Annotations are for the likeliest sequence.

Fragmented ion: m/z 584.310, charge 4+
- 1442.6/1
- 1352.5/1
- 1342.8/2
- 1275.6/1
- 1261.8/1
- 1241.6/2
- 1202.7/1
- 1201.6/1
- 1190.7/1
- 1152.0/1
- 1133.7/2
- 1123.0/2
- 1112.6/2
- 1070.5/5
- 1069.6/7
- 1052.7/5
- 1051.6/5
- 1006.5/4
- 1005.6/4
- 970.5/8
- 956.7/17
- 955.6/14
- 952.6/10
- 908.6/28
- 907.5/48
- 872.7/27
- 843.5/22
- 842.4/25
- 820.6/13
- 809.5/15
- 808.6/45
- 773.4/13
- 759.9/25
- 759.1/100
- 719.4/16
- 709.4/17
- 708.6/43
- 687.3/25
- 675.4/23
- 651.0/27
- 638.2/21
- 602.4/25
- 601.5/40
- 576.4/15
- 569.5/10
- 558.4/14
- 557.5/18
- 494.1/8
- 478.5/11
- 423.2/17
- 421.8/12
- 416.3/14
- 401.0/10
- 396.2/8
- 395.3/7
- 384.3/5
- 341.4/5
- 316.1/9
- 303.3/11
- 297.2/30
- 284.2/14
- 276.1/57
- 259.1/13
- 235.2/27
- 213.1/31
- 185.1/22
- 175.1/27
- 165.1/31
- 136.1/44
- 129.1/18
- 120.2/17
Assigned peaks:
120.2: imm F
175.1: y1
259.1: b2-NH3
276.1: b2
395.3: a3
401.0: y6 2+
423.2: b3
557.5: y4
601.5: y10 2+
638.2: y17 3+
651.0: y11 2+
675.4: b12 2+
687.3: y18 3+
708.6: y12 2+
719.4: b6
759.1: y13 2+
808.6: y14 2+
872.7: y15 2+
907.5: y16 2+
956.7: y17 2+
1133.7: b10
1201.6: y10
1202.7: y10 iso1
Rank 1: FQFPAQVTDVSENAKDLIRR
Confidence in the match: confident
PTMs: none | Elemental formula: C103H164N30O32 | Theoretical neutral mass: 2333.2128 Da | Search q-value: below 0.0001 | Source protein: Serine/threonine-protein kinase MRCK alpha (CDC42BPA, Q5VT25)

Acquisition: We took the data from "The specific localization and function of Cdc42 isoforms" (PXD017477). Organism(s): Homo sapiens. Recorded for this sample: strain: HEK; material: cell lysate; extract: GFP-Trap immunoprecipitation, on-bead trypsin/LysC digest; time: 2 days after transfection. Proteolysis: trypsin. Instrument: Orbitrap Fusion (fragmentation by HCD). Fragment tolerance: 0.5 m/z.